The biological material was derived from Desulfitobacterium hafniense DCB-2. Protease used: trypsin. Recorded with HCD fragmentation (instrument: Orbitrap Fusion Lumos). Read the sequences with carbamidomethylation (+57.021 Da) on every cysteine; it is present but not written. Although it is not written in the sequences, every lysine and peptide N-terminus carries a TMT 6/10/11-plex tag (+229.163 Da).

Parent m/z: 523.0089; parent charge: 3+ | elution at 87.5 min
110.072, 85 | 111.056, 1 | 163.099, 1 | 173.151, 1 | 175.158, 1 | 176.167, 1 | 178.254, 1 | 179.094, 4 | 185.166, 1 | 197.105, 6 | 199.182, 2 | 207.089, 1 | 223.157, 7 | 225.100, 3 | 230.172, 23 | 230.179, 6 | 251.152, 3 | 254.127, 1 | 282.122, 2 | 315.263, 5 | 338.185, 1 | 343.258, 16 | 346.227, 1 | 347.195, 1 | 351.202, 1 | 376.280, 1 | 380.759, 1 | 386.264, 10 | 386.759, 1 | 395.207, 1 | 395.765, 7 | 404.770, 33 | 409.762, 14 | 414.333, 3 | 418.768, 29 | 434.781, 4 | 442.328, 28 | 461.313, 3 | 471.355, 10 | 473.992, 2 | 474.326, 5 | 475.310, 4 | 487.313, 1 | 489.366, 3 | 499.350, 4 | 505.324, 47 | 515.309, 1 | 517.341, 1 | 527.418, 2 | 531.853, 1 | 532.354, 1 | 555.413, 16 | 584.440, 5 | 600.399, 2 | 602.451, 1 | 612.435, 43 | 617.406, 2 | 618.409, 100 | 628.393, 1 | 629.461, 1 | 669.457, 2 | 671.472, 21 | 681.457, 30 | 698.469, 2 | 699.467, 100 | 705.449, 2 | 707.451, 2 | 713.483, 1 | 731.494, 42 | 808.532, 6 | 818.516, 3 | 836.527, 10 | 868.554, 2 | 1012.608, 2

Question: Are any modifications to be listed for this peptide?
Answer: No, none to report.

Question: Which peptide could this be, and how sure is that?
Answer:
1. IVIGSHILKE: 99%

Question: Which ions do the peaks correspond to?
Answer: imm(H) = 110.072 | int(SH-CO) = 197.105 | int(SH-H2O) = 207.089 | int(HI-CO) = 223.157 | int(SH) = 225.100 | whole tag = 230.172 | int(HI) = 251.152 | int(GSH) = 282.122 | a1 = 315.263 | int(SHI) = 338.185 | b1 = 343.258 | int(IGSH) = 395.207 | b6-H2O++ = 409.762 | a2 = 414.333 | b6++ = 418.768 | y5++ = 434.781 | b2 = 442.328 | int(LK) = 471.355 | b7++ = 475.310 | y2-H2O = 487.313 | y2 = 505.324 | a3 = 527.418 | b8++ = 531.853 | b8++ M+1 = 532.354 | b3 = 555.413 | a4 = 584.440 | y3-H2O = 600.399 | b4 = 612.435 | y3 = 618.409 | a5 = 671.472 | b5-H2O = 681.457 | b5 = 699.467 | y4-H2O = 713.483 | y4 = 731.494 | a6 = 808.532 | b6-H2O = 818.516 | b6 = 836.527 | y5 = 868.554 | y7 = 1012.608